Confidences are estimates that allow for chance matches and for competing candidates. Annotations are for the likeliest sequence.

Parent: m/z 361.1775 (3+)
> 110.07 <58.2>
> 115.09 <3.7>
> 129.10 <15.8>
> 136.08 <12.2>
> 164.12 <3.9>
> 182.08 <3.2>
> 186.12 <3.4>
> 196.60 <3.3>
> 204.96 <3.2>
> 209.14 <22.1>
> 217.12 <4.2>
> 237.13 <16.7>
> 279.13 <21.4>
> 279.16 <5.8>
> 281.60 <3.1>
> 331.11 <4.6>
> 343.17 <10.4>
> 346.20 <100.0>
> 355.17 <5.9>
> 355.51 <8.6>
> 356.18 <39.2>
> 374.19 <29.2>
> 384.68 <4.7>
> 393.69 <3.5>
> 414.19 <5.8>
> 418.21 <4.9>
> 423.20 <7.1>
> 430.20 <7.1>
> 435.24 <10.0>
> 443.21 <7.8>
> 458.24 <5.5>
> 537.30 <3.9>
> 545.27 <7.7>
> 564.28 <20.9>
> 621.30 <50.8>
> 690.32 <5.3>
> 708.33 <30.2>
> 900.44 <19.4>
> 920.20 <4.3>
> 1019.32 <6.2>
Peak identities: 182.08 is y1 +Y, 279.13 is y2 +P, 435.24 is y3 +R, 564.28 is y4 +E, 621.30 is y5 +G, 708.33 is y6 +S, 423.20 is y7++ +H, 237.13 is b2 +HV, 374.19 is b3 +H, 900.44 is b8, 418.21 is y3-NH3, 690.32 is y6-H2O, 414.19 is y7-H2O++, 356.18 is b3-H2O, 443.21 is b4-H2O, 393.69 is b7-NH3++, 209.14 is a2, 346.20 is a3, 355.17 is precursor-H2O+++, 343.17 is int. GER, 430.20 is int. SGER, 110.07 is imm(H), 136.08 is imm(Y)
Sequence: HVHSGERPY
Posterior probability: 99%
PTMs: none; Chemical formula: C47H68N16O14; Error: +0.5 ppm; Matched intensity: 84%; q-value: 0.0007; Observed mass: 1080.511 Da; Order taken from the database: H1-V2

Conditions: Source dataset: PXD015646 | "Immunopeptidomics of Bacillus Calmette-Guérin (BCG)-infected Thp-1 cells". Conditions of this sample: organism: Homo sapiens infected with Mycobacterium bovis BCG; strain: THP-1; material: macrophage-like cells (PMA-differentiated); treatment: infection with BCG-GFP; extract: HLA class I-bound peptides (W6/32 immunoprecipitation); fraction: pooled even HPLC fractions. Measurement was carried out with no protease digestion. Instrument of acquisition: Orbitrap Fusion Lumos.